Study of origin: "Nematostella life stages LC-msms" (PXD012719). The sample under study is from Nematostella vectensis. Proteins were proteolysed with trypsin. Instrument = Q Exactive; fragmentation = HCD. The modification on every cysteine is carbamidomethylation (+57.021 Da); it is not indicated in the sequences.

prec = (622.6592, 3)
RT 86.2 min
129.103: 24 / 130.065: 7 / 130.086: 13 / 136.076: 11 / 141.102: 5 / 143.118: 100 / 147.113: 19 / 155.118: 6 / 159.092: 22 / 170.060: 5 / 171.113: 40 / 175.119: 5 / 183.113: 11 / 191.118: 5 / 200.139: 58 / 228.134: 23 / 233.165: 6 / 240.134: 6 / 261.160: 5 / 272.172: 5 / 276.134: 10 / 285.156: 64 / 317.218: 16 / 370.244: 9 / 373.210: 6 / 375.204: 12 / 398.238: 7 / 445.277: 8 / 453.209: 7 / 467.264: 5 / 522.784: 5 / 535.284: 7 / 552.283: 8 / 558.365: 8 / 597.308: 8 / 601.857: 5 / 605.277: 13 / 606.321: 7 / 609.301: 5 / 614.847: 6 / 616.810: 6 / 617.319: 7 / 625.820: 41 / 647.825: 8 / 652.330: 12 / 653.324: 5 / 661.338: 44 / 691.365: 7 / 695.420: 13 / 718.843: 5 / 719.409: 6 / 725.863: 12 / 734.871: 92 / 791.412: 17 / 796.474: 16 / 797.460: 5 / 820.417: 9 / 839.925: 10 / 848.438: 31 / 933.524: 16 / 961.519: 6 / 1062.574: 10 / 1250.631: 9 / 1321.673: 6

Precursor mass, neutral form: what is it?
1864.956 Da; that is (m/z − 1.00728) times 3.

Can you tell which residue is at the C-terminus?
Residue: lysine (K).

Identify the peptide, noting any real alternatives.
  GINIFAGMEHTHLQGIK (firm, 99%)

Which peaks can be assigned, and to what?
129.10 is y1-H2O | 130.09 is y1-NH3 | 143.12 is a2 | 147.11 is y1 | 171.11 is b2 | 200.14 is int(IN-CO) | 228.13 is int(IN) | 233.17 is int(IF-CO) | 261.16 is int(IF) | 276.13 is int(FAG) | 285.16 is b3 | 317.22 is y3 | 370.24 is a4 | 375.20 is int(NIF) | 398.24 is b4 | 445.28 is y4 | 467.26 is y8++ | 522.78 is y9-H2O++ | 558.37 is y5 | 597.31 is y10++ | 616.81 is y11-H2O++ | 625.82 is y11++ | 652.33 is y12-H2O++ | 661.34 is y12++ | 695.42 is y6 | 725.86 is y13-H2O++ | 734.87 is y13++ | 791.41 is y14++ | 796.47 is y7 | 839.93 is y15-NH3++ | 848.44 is y15++ | 933.52 is y8 | 1062.57 is y9 | 1250.63 is y11 | 1321.67 is y12

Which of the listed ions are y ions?
y1, y3, y4, y5, y6, y7, y8, y9, y10, y11, y12, y13, y14 and y15.

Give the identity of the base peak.
m/z 143.118, ion a2, the first 2 residues (GI), charge 1+, minus CO.

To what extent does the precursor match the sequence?
By calculation the m/z is 622.6612, which means an error of -3.2 ppm.